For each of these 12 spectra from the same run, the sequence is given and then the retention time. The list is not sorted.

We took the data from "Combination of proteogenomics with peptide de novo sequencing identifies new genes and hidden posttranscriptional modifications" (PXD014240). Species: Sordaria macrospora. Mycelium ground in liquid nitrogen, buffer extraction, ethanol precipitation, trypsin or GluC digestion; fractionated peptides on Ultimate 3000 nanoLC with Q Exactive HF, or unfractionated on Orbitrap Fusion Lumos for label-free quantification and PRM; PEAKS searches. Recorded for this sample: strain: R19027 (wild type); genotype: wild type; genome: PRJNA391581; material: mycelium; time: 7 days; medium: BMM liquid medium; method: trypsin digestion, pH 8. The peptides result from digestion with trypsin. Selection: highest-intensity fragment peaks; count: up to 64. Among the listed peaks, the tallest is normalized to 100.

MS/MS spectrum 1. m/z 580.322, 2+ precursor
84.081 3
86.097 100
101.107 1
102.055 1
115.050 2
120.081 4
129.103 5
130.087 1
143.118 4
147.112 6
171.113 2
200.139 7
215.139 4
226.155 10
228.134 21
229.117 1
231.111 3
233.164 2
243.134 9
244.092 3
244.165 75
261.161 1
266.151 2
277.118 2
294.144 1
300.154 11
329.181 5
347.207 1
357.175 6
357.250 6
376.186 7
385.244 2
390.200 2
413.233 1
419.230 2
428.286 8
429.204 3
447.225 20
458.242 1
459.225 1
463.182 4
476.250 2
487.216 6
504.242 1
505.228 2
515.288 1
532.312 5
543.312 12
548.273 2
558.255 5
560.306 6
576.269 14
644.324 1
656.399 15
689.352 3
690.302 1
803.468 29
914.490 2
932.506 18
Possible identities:
1) GGIEFIDAIPK [0.99]
Labelled peaks: 86.097 imm L/I | 244.165 y2 | 803.468 y7 | 228.134 b3 | 447.225 internal-GIEF | 932.506 y8 | 656.399 y6 | 543.312 y5 | 300.154 internal-GIE | 226.155 y2-H2O | 243.134 internal-IE | 428.286 y4 | 376.186 internal-FID | 200.139 a3 | 147.112 y1 | 357.175 b4 | 357.250 y3 | 129.103 y1-H2O | 329.181 a4 | 143.118 internal-GI-CO | 215.139 internal-IE-CO | 120.081 imm F | 84.081 imm K-NH3 | 390.200 internal-IEF | 277.118 internal-EF | 171.113 internal-GI | 115.050 b2 | 505.228 internal-EFID | 476.250 a5 | 233.164 internal-FI-CO | 914.490 y8-H2O | 504.242 b5 | 102.055 imm E | 229.117 internal-ID | 261.161 internal-FI | 458.242 y8-NH3^2 | 101.107 imm K | 130.087 y1-NH3
Elution time: 65.9 minutes

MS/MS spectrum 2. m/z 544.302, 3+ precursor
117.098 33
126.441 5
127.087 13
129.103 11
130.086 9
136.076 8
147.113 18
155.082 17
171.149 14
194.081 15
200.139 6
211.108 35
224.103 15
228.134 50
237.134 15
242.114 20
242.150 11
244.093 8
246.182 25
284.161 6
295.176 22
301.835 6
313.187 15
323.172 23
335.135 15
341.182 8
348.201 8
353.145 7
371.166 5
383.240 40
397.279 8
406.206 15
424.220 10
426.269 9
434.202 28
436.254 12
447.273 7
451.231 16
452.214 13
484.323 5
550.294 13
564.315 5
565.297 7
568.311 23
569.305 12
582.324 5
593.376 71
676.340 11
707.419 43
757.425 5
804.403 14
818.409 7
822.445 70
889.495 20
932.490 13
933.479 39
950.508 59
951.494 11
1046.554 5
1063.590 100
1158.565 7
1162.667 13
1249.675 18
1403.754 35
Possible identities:
1) VQGPSVLQDNPLHVK [0.99]
Labelled peaks: 1063.590 y9 | 593.376 y5 | 822.445 y7 | 950.508 y8 | 228.134 b2 | 707.419 y6 | 383.240 y3 | 933.479 y8-NH3 | 1403.754 y13 | 211.108 b2-NH3 | 246.182 y2 | 568.311 b6 | 242.114 internal-GPS | 147.113 y1 | 1249.675 y11 | 155.082 internal-GP | 451.231 b5-H2O | 237.134 internal-HV | 224.103 internal-GPS-H2O | 127.087 internal-GP-CO | 550.294 b6-H2O | 1162.667 y10 | 452.214 b5-NH3 | 932.490 y8-H2O | 129.103 y1-H2O | 242.150 internal-LQ | 130.086 y1-NH3 | 341.182 internal-GPSV | 348.201 internal-PLH | 244.093 internal-QD | 447.273 internal-PLHV | 284.161 internal-PSV | 200.139 a2 | 1046.554 y9-NH3
Elution time: 45.2 minutes

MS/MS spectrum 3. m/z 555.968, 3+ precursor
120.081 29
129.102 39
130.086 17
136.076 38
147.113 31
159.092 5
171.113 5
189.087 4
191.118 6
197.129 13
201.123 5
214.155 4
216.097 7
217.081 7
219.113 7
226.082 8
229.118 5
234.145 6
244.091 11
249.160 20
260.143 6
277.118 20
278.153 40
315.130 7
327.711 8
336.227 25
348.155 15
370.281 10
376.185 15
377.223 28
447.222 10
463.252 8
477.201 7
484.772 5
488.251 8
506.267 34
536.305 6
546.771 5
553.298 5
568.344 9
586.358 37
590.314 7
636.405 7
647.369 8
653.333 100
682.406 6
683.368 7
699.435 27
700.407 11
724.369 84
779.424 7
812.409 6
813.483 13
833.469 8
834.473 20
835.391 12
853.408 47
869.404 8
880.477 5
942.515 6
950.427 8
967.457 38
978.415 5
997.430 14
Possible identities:
1) KKLSEINEAFEVMK [0.99]
Labelled peaks: 653.333 y5 | 724.369 y6 | 853.408 y7 | 278.153 y2 | 129.102 b2^2 | 967.457 y8 | 586.358 b5 | 506.267 y4 | 147.113 y1 | 120.081 imm F | 377.223 y3 | 699.435 b6 | 277.118 internal-FE | 130.086 y1-NH3 | 376.185 internal-FEV | 348.155 internal-EAF | 813.483 b7 | 244.091 internal-NE | 447.222 internal-AFEV | 370.281 b3 | 568.344 b5-H2O | 950.427 y8-NH3 | 463.252 b8-NH3^2 | 488.251 y4-H2O | 226.082 internal-NE-H2O | 219.113 internal-AF | 315.130 internal-NEA | 217.081 internal-SE | 216.097 internal-NE-CO | 477.201 internal-EAFE | 942.515 b8 | 260.143 y2-H2O | 682.406 b6-NH3 | 191.118 internal-AF-CO | 229.118 internal-EV | 201.123 internal-LS | 189.087 internal-SE-CO
Elution time: 38.9 minutes

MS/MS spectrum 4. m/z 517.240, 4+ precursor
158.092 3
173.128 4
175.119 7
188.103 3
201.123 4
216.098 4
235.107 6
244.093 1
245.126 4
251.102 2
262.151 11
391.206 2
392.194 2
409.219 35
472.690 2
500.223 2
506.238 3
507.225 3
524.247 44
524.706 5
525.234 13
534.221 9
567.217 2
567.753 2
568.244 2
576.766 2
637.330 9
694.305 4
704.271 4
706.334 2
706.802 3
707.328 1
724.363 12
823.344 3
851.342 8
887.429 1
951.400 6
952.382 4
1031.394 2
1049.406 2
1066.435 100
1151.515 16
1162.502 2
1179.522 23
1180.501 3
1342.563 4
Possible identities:
1) NTFHGHEQDIYSLDFSR [0.99]
Labelled peaks: 1066.435 b9 | 524.247 y4 | 409.219 y3 | 1179.522 b10 | 1151.515 a10 | 724.363 y6 | 262.151 y2 | 637.330 y5 | 175.119 y1 | 951.400 b8 | 235.107 internal-FS | 245.126 y2-NH3 | 694.305 b6 | 173.128 internal-SL-CO | 216.098 b2 | 201.123 internal-SL | 188.103 a2 | 823.344 b7 | 506.238 y4-H2O | 507.225 y4-NH3 | 706.802 b12-NH3^2 | 158.092 y1-NH3 | 500.223 b4 | 391.206 y3-H2O | 392.194 y3-NH3 | 1049.406 b9-NH3 | 1162.502 b10-NH3 | 251.102 internal-YS | 244.093 internal-QD | 707.328 y6-NH3 | 887.429 y7
Elution time: 41.3 minutes

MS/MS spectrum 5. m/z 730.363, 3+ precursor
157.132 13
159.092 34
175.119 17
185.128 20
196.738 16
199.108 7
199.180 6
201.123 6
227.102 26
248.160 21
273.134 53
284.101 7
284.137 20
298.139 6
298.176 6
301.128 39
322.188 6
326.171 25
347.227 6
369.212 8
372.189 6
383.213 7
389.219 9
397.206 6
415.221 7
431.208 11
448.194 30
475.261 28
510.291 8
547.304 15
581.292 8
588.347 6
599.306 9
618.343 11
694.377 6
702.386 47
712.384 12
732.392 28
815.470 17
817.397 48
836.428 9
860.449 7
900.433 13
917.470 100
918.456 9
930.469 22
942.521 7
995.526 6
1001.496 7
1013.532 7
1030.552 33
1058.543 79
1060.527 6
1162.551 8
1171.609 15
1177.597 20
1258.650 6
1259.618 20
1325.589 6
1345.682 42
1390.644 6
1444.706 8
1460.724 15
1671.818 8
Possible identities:
1) NWFAPEVSSLGALSFAEHAR [0.99]
Labelled peaks: 1058.543 y10 | 273.134 a2 | 817.397 y7 | 1345.682 y13 | 301.128 b2 | 159.092 imm W | 448.194 b3 | 326.171 internal-PEV | 930.469 y8 | 1259.618 b12 | 175.119 y1 | 1171.609 y11 | 383.213 y3 | 284.101 b2-NH3 | 397.206 internal-APEV | 1258.650 y12 | 298.139 internal-APE
Looks chimeric with: QFLVEPFVPHPQETEYYININSVR [z=4] - 389.219 b3 | 475.261 y4 | 588.347 y5 | 702.386 y6 | 815.470 y7
Elution time: 81.8 minutes

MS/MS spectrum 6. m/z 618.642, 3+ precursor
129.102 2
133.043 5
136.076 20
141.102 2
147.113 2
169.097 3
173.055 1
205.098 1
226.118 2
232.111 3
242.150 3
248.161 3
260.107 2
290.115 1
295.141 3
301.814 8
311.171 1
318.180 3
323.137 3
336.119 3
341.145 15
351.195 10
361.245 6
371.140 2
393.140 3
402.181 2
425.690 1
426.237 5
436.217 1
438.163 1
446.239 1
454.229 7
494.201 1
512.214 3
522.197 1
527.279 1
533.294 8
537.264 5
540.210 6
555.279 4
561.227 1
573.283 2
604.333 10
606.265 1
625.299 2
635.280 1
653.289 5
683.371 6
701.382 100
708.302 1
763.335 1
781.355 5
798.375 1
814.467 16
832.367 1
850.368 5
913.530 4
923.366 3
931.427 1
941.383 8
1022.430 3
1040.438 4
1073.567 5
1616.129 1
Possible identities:
1) DGYGFLQC[Carbamidomethyl]VLPAGDLTK [0.99]
Labelled peaks: 701.382 y7 | 136.076 imm Y | 814.467 y8 | 341.145 internal-PAGD | 351.195 y7^2 | 604.333 y6 | 941.383 b8 | 533.294 y5 | 454.229 internal-PAGDL | 361.245 y3 | 683.371 y7-H2O | 540.210 b5 | 653.289 b6 | 1073.567 y10 | 781.355 b7 | 133.043 imm C(cam) | 555.279 internal-PAGDLT | 913.530 y9 | 248.161 y2 | 393.140 b4 | 169.097 internal-PA | 1022.430 b9-H2O | 318.180 internal-GFL | 232.111 internal-C[Carbamidomethyl]V-CO | 336.119 b3 | 242.150 internal-LQ | 923.366 b8-H2O | 512.214 a5 | 226.118 internal-PAG | 147.113 y1 | 260.107 internal-C[Carbamidomethyl]V | 625.299 a6 | 141.102 internal-PA-CO | 402.181 internal-LQC[Carbamidomethyl] | 129.102 y1-H2O | 763.335 b7-H2O | 173.055 b2 | 635.280 b6-H2O | 522.197 b5-H2O | 446.239 internal-GFLQ | 205.098 internal-GF
Elution time: 90.1 minutes

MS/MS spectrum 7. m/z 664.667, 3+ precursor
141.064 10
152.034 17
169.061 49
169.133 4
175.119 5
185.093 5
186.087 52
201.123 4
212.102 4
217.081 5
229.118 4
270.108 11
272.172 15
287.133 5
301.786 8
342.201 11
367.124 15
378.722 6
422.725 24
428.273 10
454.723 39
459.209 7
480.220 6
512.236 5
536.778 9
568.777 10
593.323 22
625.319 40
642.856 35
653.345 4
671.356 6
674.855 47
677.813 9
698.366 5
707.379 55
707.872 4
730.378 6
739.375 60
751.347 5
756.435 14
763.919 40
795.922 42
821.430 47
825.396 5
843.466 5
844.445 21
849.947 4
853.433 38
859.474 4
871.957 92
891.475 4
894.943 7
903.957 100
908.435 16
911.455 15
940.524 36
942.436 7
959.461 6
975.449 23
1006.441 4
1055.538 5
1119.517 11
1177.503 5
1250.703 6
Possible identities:
1) GQTDLEVLIDM[Oxidation]GFERPR [0.99]
Labelled peaks: 903.957 y15^2 | 871.957 y15-CH4SO^2 | 739.375 y12^2 | 707.379 y12-CH4SO^2 | 186.087 b2 | 169.061 b2-NH3 | 674.855 y11^2 | 821.430 y14-CH4SO^2 | 795.922 y13^2 | 625.319 y10^2 | 763.919 y13-CH4SO^2 | 454.723 y7^2 | 853.433 y14^2 | 642.856 y11-CH4SO^2 | 422.725 y7-CH4SO^2 | 593.323 y10-CH4SO^2 | 844.445 y7-CH4SO | 908.435 y7 | 272.172 y2 | 1119.517 y9-NH3 | 342.201 internal-LEV | 270.108 b3-NH3 | 428.273 y3 | 568.777 y9^2 | 536.778 y9-CH4SO^2 | 459.209 internal-TDLE | 894.943 y15-H2O^2 | 959.461 y16-NH3^2 | 730.378 y12-H2O^2 | 175.119 y1 | 512.236 y8^2 | 287.133 b3 | 217.081 internal-TD | 1006.441 y8-NH3 | 229.118 internal-DL | 201.123 internal-DL-CO
Elution time: 69.9 minutes

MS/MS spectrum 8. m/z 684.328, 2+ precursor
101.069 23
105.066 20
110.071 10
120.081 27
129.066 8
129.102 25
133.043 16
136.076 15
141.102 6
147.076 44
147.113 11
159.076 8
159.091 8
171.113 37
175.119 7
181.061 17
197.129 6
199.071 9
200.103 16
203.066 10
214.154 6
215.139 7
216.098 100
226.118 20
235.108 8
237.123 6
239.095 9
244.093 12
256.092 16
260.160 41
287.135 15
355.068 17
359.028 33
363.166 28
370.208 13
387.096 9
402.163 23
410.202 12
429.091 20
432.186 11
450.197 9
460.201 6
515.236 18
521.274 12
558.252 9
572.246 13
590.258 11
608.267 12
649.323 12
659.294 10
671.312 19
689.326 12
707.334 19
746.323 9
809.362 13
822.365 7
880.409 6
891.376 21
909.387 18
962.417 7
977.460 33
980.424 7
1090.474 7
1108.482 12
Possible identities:
1) SQFSTGVDSAQIGA [0.99]
Labelled peaks: 216.098 b2 | 147.076 y2 | 260.160 y3 | 363.166 b3 | 120.081 imm F | 402.163 internal-DSAQ | 891.376 b9-H2O | 707.334 b7 | 909.387 b9 | 287.135 internal-SAQ | 370.208 y4-H2O | 689.326 b7-H2O | 1108.482 b11 | 608.267 b6 | 590.258 b6-H2O | 432.186 b4-H2O | 199.071 b2-NH3 | 450.197 b4 | 129.066 y2-H2O | 1090.474 b11-H2O | 822.365 b8 | 962.417 b10-H2O | 980.424 b10
Elution time: 49.6 minutes

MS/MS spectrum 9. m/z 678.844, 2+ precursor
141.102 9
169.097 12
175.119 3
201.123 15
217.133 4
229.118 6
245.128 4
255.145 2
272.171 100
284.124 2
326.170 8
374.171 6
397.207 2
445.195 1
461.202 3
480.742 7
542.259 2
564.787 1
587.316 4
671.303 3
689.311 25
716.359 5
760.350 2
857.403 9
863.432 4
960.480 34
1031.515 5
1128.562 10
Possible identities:
1) DLPAPFESIDPR [0.99]
Labelled peaks: 272.171 y2 | 960.480 y8 | 689.311 internal-PFESID | 201.123 a2 | 169.097 internal-PA | 1128.562 y10 | 857.403 b8 | 141.102 internal-PA-CO | 326.170 b3 | 480.742 y8^2 | 374.171 internal-PFE | 229.118 b2 | 716.359 y6 | 1031.515 y9 | 863.432 y7 | 217.133 internal-PF-CO | 245.128 internal-PF | 587.316 y5 | 175.119 y1 | 461.202 internal-PFES | 542.259 internal-PAPFE | 255.145 y2-NH3 | 397.207 b4 | 445.195 internal-ESID | 564.787 y10^2
Elution time: 71.4 minutes

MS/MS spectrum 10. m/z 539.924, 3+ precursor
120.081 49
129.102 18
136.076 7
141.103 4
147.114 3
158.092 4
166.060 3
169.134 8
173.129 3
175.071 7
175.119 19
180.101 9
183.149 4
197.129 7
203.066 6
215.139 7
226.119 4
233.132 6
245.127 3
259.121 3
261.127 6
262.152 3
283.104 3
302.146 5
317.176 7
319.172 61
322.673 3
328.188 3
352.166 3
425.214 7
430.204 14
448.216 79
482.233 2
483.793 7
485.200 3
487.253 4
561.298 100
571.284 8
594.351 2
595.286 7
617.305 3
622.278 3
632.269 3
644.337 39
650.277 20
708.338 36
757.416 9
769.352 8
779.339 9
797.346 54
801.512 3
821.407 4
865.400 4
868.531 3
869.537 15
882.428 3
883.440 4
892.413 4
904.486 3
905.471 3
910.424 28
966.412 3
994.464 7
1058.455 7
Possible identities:
1) DSDKGFFLM[Oxidation]IEGSR [0.99]
Labelled peaks: 561.298 y5 | 448.216 y4 | 319.172 y3 | 797.346 b7 | 120.081 imm F | 644.337 y6-CH4SO | 708.338 y6 | 910.424 b8 | 650.277 b6 | 175.119 y1 | 430.204 y4-H2O | 779.339 b7-H2O | 757.416 y7-CH4SO | 769.352 a7 | 175.071 a2 | 233.132 internal-LM[Oxidation]-CO | 261.127 internal-LM[Oxidation] | 203.066 b2 | 302.146 y3-NH3 | 158.092 y1-NH3 | 892.413 b8-H2O | 622.278 a6 | 352.166 internal-GFF | 245.127 y2-NH3 | 632.269 b6-H2O | 262.152 y2 | 904.486 y8-CH4SO | 485.200 b5-H2O
Elution time: 57.1 minutes

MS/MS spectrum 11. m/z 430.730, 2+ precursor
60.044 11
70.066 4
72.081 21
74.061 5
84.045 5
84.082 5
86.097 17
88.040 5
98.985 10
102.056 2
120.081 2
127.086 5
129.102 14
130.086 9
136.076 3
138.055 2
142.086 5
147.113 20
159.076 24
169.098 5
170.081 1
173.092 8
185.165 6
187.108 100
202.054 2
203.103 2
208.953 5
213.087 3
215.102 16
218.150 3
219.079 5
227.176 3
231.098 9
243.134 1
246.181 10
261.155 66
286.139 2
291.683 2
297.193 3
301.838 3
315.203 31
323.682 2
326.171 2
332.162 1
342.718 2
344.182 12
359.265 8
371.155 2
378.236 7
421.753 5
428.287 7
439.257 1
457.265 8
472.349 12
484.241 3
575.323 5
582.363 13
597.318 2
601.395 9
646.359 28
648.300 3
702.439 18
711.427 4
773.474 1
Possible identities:
1) DVAM[Oxidation]LPAK [0.99]
Labelled peaks: 187.108 a2 | 315.203 y3 | 646.359 y6 | 72.081 imm V | 147.113 y1 | 86.097 imm L/I | 215.102 b2 | 129.102 y1-H2O | 582.363 y6-CH4SO | 130.086 y1-NH3 | 428.287 y4 | 575.323 y5 | 169.098 internal-PA | 219.079 internal-AM[Oxidation] | 88.040 a1 | 84.082 imm K-NH3 | 70.066 imm P | 297.193 y3-H2O | 218.150 y2 | 291.683 y6-CH4SO^2 | 323.682 y6^2 | 286.139 b3 | 332.162 internal-AM[Oxidation]L
Elution time: 23.8 minutes

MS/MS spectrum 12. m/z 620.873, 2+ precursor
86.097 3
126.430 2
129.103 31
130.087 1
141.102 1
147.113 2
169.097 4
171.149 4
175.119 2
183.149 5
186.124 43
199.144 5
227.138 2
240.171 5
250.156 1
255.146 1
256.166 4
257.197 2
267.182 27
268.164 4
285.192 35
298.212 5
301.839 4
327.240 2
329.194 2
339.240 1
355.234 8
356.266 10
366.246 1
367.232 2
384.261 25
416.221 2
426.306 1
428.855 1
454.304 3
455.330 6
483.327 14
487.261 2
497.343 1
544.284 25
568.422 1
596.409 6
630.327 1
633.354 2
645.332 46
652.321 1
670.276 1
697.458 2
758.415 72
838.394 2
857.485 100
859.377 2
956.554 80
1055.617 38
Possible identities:
1) GKVVVITGASGPR [0.99]
Labelled peaks: 857.485 y9 | 956.554 y10 | 758.415 y8 | 645.332 y7 | 186.124 b2 | 1055.617 y11 | 285.192 b3 | 267.182 b3-H2O | 544.284 y6 | 384.261 b4 | 483.327 b5 | 356.266 a4 | 596.409 b6 | 455.330 a5 | 199.144 internal-VV | 298.212 internal-VVV | 171.149 internal-VV-CO | 169.097 b2-NH3 | 268.164 b3-NH3 | 86.097 imm L/I | 487.261 y5 | 175.119 y1 | 327.240 internal-KVV | 367.232 b4-NH3 | 697.458 b7 | 257.197 a3 | 416.221 y4 | 329.194 y3 | 255.146 y2-NH3 | 568.422 a6 | 366.246 b4-H2O | 426.306 internal-KVVV
Elution time: 17.6 minutes